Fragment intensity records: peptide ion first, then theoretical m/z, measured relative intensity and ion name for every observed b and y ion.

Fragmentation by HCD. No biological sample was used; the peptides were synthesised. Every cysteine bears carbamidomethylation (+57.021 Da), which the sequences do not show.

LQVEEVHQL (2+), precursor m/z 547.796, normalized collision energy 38
```
132.102 / 300 = y1
242.150 / 10000 = b2
260.160 / 1801 = y2
341.218 / 700 = b3
397.219 / 7402 = y3
482.248 / 400 = b8^2
496.288 / 1300 = y4
625.330 / 1000 = y5
754.373 / 1801 = y6
853.441 / 2600 = y7
```

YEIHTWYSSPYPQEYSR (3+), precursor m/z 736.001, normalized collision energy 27
```
175.119 / 100 = y1
262.151 / 100 = y2
293.113 / 300 = b2
390.188 / 6001 = y6^2
425.214 / 400 = y3
471.719 / 400 = y7^2
497.227 / 100 = b7^2
520.246 / 1801 = y8^2
543.256 / 300 = b4
554.257 / 700 = y4
563.762 / 600 = y9^2
584.259 / 100 = b9^2
632.785 / 200 = b10^2
644.304 / 500 = b5
682.315 / 900 = y5
779.368 / 10000 = y6
830.383 / 700 = b6
942.432 / 800 = y7
993.446 / 700 = b7
1039.484 / 2200 = y8
1080.479 / 300 = b8
1126.516 / 200 = y9
1167.510 / 900 = b9
1213.548 / 200 = y10
1427.627 / 600 = b11
```

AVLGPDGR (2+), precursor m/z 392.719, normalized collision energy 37
```
171.113 / 3401 = b2
175.119 / 1100 = y1
222.614 / 1899 = y4^2
232.140 / 10000 = y2
251.124 / 200 = y5^2
347.167 / 1300 = y3
444.220 / 1700 = y4
501.242 / 6699 = y5
614.326 / 5098 = y6
```